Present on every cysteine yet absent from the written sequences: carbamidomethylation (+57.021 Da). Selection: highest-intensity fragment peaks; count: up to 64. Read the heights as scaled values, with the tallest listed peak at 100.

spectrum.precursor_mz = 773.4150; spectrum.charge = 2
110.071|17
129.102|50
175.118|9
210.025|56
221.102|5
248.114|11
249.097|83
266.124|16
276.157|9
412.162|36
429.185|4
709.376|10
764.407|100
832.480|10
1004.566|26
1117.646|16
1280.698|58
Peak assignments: 276.157 is y2 | 832.480 is y7 | 1004.566 is y9 | 1117.646 is y10 | 1280.698 is y11 | 709.376 is y12^2 | 266.124 is b2 | 429.185 is b3 | 129.102 is y1-18 | 248.114 is b2-18 | 249.097 is b2-17 | 412.162 is b3-17 | 764.407 is precursor-18^2 | 110.071 is immonium H
Top candidate: QHYLTAITKVDEK
Certainty: confident
Other contenders: none
Calculated mass: 1544.8199 Da
Precursor mass error: -2.9 ppm
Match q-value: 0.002
Precursor neutral mass: 1544.815 Da
Order not fixed by the main ion series: T5-A6, I7-D11, E12-K13

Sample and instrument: Material from Pseudomonas putida KT2440 was analysed. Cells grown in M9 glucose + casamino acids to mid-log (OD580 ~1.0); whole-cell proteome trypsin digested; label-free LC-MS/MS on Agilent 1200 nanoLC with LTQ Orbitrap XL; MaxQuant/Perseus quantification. Recorded for this sample: strain: PaW85 (KT2440 isogenic); material: whole cells; genotype: rluA deletion; medium: M9 glucose + casamino acids; time: mid-log phase. Protein cleavage by trypsin. Measurements were performed with LTQ Orbitrap XL as the instrument.